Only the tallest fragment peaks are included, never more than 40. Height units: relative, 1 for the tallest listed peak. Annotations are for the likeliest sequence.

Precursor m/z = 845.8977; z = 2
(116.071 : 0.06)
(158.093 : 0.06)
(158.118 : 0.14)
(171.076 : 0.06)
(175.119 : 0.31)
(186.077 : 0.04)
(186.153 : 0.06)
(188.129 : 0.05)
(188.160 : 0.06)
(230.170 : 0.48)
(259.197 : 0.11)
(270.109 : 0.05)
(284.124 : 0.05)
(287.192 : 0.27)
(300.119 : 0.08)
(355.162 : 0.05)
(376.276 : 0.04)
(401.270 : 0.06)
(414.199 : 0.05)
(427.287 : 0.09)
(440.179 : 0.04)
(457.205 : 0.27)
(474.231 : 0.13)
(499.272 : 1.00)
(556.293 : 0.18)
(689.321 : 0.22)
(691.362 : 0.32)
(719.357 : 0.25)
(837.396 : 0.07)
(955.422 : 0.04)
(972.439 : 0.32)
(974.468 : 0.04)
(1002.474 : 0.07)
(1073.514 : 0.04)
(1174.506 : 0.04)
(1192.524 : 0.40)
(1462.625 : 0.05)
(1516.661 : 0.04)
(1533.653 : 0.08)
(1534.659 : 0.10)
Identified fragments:
158.09  y1-17
171.08  int. P[Oxidation]G
175.12  y1
230.17  whole tag
259.20  a1
270.11  int. PDG
284.12  int. PGE
287.19  b1
300.12  int. P[Oxidation]GE
355.16  int. PGEA
457.21  y4-17
474.23  y4
499.27  b3
556.29  b4
689.32  y7
691.36  a5
719.36  b5
972.44  y10
1002.47  b8
1073.51  b9
1174.51  y12-18
1192.52  y12
Likeliest peptide: [TMT6plex]-GPDGYPGEAGSP[Oxidation]GER (confidence 70%)
Measured neutral mass: 1689.781 Da

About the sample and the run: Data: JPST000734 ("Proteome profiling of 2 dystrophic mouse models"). Organism of origin: Mus musculus. The sample: strain: C57BL/6 background; material: tibialis anterior muscle; health: mixed: healthy and Duchenne muscular dystrophy models; multiplexed genotypes: wild type, mdx, mdx52 (3 mice each); fraction: IEF fraction 22. Peptides were generated by digestion with trypsin. MS/MS on Q Exactive, fragmentation by HCD.